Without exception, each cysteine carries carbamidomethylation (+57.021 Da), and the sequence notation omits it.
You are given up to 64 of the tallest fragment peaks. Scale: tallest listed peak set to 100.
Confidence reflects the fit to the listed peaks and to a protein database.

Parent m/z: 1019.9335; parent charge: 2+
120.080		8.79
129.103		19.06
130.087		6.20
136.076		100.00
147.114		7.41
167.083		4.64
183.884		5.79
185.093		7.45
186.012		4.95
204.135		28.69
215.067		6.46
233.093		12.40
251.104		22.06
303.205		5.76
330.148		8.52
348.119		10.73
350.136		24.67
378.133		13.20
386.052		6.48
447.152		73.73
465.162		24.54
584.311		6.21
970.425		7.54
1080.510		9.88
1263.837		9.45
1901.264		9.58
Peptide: [Acetyl]-GDYSM[Oxidation]PSYFQNMEQVGK - likely; alternatively [Acetyl]-GDYSMPSYFQNM[Oxidation]EQVGK - long shot
Measured neutral mass: 2037.852 Da
Peak assignments for the first candidate: 136.076 = imm Y, 447.152 = b4-H2O, 204.135 = y2, 350.136 = a3, 465.162 = b4, 251.104 = int. YS, 129.103 = y1-H2O, 378.133 = b3, 233.093 = int. YS-H2O, 1080.510 = y9, 120.080 = imm F, 970.425 = y16++, 185.093 = int. PS, 147.114 = y1, 215.067 = b2, 130.087 = y1-NH3, 303.205 = y3, 167.083 = int. PS-H2O

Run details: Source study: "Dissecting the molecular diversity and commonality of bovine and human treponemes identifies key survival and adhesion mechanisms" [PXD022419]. Recorded for this sample: organism: Treponema sp. T19; material: cell pellet. Proteolytic enzyme: trypsin. For these measurements the instrument was Q Exactive.